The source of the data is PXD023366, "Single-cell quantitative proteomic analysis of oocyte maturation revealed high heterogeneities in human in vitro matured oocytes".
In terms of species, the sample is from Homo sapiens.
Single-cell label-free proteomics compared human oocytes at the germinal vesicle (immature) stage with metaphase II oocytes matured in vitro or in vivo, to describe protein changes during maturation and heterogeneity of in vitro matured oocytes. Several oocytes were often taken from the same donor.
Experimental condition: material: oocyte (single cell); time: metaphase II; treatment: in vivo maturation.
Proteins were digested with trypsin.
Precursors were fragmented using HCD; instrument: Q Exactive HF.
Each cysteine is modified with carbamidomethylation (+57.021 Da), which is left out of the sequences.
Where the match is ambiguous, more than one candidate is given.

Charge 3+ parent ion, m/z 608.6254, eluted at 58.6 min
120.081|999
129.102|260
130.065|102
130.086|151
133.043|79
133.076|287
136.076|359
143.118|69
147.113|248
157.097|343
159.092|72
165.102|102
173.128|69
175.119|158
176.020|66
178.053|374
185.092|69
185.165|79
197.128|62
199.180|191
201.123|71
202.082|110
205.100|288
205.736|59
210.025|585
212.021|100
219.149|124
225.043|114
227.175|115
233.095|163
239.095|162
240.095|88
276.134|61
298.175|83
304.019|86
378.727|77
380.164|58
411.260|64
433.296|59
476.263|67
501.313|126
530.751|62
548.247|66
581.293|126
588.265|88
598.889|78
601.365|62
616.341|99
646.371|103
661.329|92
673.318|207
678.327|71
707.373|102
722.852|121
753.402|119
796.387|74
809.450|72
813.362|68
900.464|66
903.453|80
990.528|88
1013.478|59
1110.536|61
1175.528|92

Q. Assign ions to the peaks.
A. y1 at 175.119, y4 at 501.313, y5 at 616.341, y6 at 753.402, y7 at 900.464, y8++ at 530.751, y9 at 1175.528, y9++ at 588.265, y11++ at 673.318, y12++ at 722.852, y13++ at 796.387, b2 at 233.095, b3 at 380.164, a2 at 205.100, immonium F at 120.081, immonium C(cam) at 133.043

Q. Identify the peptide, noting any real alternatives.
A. TMFVGIDCFHDIVNR
Certainty: near certain, 99%
Could also be: -

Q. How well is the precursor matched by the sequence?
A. The theoretical value, m/z 608.6238, yields a relative error of +2.7 ppm.